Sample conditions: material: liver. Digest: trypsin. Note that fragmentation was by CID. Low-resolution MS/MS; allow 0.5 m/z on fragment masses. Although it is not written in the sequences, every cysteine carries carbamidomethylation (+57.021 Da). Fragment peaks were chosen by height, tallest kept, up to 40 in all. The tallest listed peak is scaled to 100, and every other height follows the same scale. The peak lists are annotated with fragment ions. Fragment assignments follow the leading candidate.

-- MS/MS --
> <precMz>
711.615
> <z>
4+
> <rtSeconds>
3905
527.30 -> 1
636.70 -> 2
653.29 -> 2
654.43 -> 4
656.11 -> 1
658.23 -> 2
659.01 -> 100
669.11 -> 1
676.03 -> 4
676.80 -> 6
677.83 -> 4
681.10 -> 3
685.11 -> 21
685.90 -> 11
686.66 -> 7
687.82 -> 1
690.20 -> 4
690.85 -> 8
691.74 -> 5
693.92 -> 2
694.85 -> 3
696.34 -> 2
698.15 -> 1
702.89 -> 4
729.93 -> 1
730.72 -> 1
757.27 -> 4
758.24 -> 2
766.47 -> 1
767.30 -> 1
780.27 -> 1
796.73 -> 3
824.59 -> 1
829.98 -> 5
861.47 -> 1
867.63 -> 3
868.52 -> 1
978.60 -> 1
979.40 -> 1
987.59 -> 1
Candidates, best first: no confident match
Measured neutral mass: 2842.431 Da